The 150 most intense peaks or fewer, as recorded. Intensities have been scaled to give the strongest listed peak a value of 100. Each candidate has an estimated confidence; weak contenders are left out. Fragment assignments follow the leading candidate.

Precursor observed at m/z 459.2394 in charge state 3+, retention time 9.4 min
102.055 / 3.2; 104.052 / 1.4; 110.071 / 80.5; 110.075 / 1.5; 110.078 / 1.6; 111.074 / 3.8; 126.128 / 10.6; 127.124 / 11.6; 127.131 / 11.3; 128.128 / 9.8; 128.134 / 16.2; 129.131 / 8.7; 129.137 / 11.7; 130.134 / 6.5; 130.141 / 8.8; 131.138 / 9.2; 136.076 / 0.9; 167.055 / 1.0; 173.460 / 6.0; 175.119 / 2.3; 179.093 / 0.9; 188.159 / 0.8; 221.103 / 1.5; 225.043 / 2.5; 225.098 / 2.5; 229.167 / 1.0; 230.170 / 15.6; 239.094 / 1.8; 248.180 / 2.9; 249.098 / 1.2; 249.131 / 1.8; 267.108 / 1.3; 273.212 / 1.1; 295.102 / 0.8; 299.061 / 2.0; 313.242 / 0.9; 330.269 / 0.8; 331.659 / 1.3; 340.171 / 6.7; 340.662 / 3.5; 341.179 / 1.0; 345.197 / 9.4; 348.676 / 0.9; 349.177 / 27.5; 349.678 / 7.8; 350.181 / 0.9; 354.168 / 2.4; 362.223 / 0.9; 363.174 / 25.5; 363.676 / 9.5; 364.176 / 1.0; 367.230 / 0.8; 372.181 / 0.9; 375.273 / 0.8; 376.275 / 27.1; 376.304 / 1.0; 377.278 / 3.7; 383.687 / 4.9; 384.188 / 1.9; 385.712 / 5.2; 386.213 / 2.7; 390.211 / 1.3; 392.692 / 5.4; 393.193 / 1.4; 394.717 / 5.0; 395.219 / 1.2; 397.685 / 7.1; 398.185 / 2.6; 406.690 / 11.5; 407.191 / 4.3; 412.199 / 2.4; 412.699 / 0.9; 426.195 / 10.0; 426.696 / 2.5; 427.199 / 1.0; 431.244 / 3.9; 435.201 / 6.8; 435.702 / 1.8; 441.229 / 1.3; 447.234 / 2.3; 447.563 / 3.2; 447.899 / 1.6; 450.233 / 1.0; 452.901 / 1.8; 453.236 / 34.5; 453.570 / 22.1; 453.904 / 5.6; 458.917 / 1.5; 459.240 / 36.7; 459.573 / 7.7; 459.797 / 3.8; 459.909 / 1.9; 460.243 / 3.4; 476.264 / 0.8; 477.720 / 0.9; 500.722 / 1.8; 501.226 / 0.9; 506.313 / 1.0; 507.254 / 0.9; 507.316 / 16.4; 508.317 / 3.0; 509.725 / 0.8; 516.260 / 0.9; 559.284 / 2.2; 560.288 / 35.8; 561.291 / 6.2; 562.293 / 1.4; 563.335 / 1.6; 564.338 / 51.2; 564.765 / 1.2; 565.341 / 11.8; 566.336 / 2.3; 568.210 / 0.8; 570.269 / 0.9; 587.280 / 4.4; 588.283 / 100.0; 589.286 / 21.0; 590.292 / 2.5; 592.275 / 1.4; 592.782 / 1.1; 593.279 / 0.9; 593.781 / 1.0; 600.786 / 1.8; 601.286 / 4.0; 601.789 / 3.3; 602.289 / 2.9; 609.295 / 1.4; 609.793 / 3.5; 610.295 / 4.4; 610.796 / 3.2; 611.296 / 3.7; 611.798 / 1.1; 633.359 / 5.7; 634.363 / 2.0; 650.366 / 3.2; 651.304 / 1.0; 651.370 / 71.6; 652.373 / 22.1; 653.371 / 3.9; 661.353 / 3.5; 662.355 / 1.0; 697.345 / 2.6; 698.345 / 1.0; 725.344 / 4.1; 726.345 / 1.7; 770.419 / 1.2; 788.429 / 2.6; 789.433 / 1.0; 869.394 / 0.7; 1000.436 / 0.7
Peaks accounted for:
588.28	b3
110.07	Imm-H
651.37	y4
564.34	y3
459.24	p³⁺
560.29	a3
453.24	p-H2O³⁺
376.28	y1
363.17	b4²⁺
652.37	y4 iso1
453.57	p-H2O³⁺ iso1
589.29	b3 iso1
507.32	y2
128.13	reporter
230.17	cleaved tag
565.34	y3 iso1
129.14	reporter
127.12	reporter
406.69	b5²⁺
127.13	reporter
126.13	reporter
426.20	b6-H2O²⁺
128.13	reporter
363.68	b4²⁺ iso1
345.20	b1
131.14	reporter
130.14	reporter
129.13	reporter
459.57	p³⁺ iso1
397.69	b5-H2O²⁺
435.20	b6²⁺
130.13	reporter
561.29	a3 iso1
633.36	y4-H2O
453.90	p-H2O³⁺ iso2
385.71	y5-H2O²⁺
394.72	y5²⁺
407.19	b5²⁺ iso1
725.34	b4
653.37	y4 iso2
431.24	a2
111.07	Imm-H iso1
377.28	y1 iso1
102.06	Imm-E
508.32	y2 iso1
386.21	y5-H2O²⁺ iso1
697.35	a4
788.43	y5
398.19	b5-H2O²⁺ iso1
426.70	b6-H2O²⁺ iso1
225.10	HS internal
590.29	b3 iso2
354.17	b4-H2O²⁺
634.36	y4-H2O iso1
459.91	p³⁺ iso2
500.72	b7²⁺
435.70	b6²⁺ iso1
726.35	b4 iso1
104.05	Imm-M
562.29	a3 iso2
267.11	EH internal
441.23	b2-H2O
249.10	EH-H2O internal
395.22	y5²⁺ iso1
770.42	y5-H2O
789.43	y5 iso1
427.20	b6-H2O²⁺ iso2
364.18	b4²⁺ iso2
450.23	y6-H2O²⁺
698.35	a4 iso1
501.23	b7²⁺ iso1
507.25	y7-H2O²⁺
516.26	y7²⁺
570.27	b3-H2O
869.39	b6
1000.44	b7
Shortlist:
#1 (tmt)-DNEHSGMK(tmt), probability 99%
PTMs: a TMT 6/10/11-plex tag on the N-terminus and a TMT 6/10/11-plex tag on K8; Elemental formula: C51[13C]8H96N14[15N]2O19S; Calculated mass: 1374.6967 Da; Precursor error: -0.3 ppm; Explained intensity: 82%; Cleavages seen: 6 of 7; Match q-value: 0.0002; Order not fixed by the main ion series: N2-E3

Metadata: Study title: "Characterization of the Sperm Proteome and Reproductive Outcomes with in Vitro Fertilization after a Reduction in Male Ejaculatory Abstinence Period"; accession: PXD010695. Derived from Homo sapiens. Sample details: material: sperm from semen; clinical group: normal. Digested with trypsin. The measurements used Orbitrap Fusion as the mass spectrometer and HCD for fragmentation.